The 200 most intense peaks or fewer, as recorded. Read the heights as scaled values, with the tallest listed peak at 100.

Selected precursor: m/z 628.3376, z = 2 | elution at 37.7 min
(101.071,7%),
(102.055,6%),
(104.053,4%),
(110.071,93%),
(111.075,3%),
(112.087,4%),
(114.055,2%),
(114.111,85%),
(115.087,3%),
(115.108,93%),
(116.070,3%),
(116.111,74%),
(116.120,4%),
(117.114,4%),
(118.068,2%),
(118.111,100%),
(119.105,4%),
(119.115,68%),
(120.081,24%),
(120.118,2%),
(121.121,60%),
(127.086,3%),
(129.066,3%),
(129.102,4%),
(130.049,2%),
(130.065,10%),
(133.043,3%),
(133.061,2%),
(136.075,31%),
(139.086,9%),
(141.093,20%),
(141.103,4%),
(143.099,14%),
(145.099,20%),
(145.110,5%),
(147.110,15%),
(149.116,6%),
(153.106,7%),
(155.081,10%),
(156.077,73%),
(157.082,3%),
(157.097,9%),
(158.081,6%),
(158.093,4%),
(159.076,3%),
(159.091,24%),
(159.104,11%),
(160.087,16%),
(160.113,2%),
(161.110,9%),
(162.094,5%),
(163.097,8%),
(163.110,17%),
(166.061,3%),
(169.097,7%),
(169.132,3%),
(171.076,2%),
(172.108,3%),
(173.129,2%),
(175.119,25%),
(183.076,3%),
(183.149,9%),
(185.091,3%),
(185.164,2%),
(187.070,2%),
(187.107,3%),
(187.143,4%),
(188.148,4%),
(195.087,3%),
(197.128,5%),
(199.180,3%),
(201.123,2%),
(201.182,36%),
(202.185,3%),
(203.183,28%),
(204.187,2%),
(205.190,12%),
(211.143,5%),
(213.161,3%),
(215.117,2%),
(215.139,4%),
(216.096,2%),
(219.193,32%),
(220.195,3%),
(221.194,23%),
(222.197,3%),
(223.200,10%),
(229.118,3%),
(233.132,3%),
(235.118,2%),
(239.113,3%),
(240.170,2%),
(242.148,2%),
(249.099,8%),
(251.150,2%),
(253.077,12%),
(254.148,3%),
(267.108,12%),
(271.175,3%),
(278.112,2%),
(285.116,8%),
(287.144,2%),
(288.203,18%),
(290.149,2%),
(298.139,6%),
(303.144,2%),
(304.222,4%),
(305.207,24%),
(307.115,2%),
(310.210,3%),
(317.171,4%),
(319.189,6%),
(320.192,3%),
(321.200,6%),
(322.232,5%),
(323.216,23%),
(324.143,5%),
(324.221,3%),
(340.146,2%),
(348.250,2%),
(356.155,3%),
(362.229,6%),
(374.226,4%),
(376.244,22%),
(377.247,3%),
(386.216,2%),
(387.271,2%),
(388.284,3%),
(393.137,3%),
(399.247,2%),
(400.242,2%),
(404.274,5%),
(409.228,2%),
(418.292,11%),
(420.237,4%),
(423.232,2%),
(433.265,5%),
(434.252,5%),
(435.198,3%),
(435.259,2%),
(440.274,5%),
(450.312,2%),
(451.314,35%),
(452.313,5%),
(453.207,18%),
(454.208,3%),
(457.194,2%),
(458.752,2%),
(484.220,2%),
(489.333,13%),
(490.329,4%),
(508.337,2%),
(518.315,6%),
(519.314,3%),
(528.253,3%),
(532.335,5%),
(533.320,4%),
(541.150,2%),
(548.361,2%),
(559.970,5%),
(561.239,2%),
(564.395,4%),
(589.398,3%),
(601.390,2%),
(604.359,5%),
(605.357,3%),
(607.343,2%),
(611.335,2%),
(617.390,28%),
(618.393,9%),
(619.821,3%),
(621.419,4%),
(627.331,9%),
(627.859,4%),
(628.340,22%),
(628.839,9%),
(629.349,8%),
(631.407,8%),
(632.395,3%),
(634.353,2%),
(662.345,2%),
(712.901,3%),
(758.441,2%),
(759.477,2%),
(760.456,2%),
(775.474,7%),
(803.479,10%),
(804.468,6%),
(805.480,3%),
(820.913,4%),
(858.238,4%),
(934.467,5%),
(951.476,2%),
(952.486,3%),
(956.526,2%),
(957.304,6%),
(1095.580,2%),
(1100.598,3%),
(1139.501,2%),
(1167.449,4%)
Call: (itraq8)-ALQWPAEH, near certain, 99%
PTMs: an iTRAQ 8-plex tag on the N-terminus; Formula: C51[13C]7H86N15[15N]O15; Calculated monoisotopic mass: 1254.6664 Da; Matched intensity: 48%; Backbone bonds with an ion: 7 of 7; Species: Penaeus vannamei; Cleavage: one end was not made by the enzyme; Stretches of unproven order: none
Peak identities: 101.071 = imm(Q); 102.055 = imm(E); 110.071 = imm(H); 111.075 = imm(H) 13C; 114.111 = tag reporter; 115.108 = tag reporter; 116.111 = tag reporter; 116.120 = tag reporter; 117.114 = tag reporter; 118.111 = tag reporter; 119.105 = tag reporter; 119.115 = tag reporter; 120.118 = tag reporter; 121.121 = tag reporter; 156.077 = y1; 159.091 = imm(W); 267.108 = y2-18; 285.116 = y2; 298.139 = int. PAE; 348.250 = a1; 356.155 = y3; 376.244 = b1; 377.247 = b1 13C; 435.198 = y4-18; 453.207 = y4; 454.208 = y4 13C; 484.220 = int. WPAE; 489.333 = b2; 589.398 = a3; 617.390 = b3; 618.393 = b3 13C; 619.821 = precursor-17^2; 628.340 = precursor^2; 628.839 = precursor^2 13C; 775.474 = a4; 803.479 = b4; 1100.598 = b7

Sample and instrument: Biological source: Penaeus vannamei. Sample conditions: material: hepatopancreas; treatment: white spot syndrome virus infection; time: 12 h post infection. The proteins underwent trypsin digestion. Data acquired on Q Exactive HF.